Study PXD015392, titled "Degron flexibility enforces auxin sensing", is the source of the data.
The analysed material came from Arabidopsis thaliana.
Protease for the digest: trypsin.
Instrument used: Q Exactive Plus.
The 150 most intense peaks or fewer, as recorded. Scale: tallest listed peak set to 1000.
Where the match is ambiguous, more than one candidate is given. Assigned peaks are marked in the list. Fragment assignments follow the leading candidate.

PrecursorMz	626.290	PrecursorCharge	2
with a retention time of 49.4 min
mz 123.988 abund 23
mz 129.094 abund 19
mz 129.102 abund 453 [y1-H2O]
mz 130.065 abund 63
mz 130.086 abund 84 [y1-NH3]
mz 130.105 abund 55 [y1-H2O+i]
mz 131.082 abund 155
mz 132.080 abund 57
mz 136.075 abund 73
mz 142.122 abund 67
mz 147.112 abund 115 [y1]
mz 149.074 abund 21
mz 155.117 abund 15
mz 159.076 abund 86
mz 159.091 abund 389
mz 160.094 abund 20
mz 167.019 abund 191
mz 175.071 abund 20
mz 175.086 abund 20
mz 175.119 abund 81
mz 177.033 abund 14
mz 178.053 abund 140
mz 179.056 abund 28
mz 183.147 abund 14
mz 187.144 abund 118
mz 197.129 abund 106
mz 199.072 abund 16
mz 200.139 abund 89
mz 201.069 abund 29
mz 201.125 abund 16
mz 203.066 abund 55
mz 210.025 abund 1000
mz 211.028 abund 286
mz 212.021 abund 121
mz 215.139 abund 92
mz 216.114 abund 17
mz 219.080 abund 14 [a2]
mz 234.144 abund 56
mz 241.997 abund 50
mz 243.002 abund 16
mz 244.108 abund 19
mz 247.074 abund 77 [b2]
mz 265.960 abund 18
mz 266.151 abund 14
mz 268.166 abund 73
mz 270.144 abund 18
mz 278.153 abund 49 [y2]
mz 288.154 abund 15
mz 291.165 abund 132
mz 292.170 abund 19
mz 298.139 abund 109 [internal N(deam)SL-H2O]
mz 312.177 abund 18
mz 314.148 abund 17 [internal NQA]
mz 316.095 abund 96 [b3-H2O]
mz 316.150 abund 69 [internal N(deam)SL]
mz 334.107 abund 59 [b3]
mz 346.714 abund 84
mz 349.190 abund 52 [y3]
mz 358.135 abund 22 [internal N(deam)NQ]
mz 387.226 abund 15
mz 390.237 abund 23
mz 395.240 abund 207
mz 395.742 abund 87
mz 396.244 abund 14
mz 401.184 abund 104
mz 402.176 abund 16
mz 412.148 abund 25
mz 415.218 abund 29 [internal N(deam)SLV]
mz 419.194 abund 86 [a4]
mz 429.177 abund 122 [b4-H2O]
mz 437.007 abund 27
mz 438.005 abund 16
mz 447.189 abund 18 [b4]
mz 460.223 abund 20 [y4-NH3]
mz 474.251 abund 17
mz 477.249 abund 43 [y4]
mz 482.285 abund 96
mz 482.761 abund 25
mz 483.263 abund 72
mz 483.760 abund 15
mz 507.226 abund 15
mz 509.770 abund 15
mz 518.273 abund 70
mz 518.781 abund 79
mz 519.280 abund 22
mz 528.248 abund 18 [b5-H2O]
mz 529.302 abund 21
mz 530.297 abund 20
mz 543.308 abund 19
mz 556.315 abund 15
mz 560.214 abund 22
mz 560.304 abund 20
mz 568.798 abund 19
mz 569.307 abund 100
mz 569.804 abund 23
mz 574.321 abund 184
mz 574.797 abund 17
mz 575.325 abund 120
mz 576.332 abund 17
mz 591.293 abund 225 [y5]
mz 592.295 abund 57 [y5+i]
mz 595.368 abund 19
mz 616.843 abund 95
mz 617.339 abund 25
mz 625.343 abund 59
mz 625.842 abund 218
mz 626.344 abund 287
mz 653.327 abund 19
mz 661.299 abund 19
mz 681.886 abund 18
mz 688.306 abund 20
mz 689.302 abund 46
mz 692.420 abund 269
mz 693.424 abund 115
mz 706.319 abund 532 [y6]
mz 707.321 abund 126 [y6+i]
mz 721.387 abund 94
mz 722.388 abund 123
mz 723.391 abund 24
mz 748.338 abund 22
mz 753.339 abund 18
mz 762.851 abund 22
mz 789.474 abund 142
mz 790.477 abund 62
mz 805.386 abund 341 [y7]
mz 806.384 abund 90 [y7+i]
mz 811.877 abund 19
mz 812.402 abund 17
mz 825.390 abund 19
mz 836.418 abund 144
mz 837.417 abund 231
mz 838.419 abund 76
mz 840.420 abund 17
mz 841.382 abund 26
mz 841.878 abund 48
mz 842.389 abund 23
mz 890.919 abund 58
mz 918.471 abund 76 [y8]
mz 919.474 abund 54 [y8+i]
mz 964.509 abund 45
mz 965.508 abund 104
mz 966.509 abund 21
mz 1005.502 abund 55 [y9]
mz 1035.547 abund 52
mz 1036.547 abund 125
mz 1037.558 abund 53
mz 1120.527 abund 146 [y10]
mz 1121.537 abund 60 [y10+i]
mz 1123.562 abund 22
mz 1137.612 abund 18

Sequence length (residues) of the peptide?
It has 11 residues.

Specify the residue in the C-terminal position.
K (lysine).

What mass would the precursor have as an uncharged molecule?
Mass (neutral) 1250.565 Da, computed as (m/z − 1.00728) × 2.

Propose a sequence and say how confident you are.
MN(deam)SLVN(deam)NQAMK (high)

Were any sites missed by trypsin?
No missed cleavages.

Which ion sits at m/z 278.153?
mz=278.153; ion=y2; description=the last 2 residues (MK), charge 1+

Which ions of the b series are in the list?
b2, b3 and b4.

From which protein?
Auxin-responsive protein IAA12 (IAA12, Q38830), residues 81 to 91 (other genes whose proteins hold it: 3).